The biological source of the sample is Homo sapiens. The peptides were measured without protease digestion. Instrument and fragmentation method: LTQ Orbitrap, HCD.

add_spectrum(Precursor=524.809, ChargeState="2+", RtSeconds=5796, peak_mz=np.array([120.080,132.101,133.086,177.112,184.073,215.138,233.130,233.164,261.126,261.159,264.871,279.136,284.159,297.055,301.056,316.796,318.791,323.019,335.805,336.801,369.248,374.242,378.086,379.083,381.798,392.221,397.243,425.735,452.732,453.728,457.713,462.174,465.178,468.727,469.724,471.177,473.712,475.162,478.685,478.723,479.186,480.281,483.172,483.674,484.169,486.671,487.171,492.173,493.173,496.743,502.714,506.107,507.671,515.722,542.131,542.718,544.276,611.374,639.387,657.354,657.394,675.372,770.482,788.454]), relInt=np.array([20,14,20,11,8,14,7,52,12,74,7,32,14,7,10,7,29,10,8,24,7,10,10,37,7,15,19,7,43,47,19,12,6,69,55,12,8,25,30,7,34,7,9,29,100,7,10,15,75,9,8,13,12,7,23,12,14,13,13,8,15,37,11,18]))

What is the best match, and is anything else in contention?
FLLPSVIM[Oxidation]I
Probability correct: 99%

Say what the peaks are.
immonium F = 120.080 | y1 = 132.101 | y2-CH4SO = 215.138 | a2 = 233.164 | y2-H2O = 261.126 | b2 = 261.159 | y2 = 279.136 | PSV internal = 284.159 | b3 = 374.242 | y3 = 392.221 | LPSV internal = 397.243 | PSVIM[Oxidation] internal = 544.276 | y6-CH4SO = 611.374 | b6-H2O = 639.387 | b6 = 657.394 | y6 = 675.372 | b7 = 770.482 | y7 = 788.454

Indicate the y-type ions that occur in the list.
y1, y2, y3, y6 and y7.

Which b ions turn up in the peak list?
b2, b3, b6 and b7.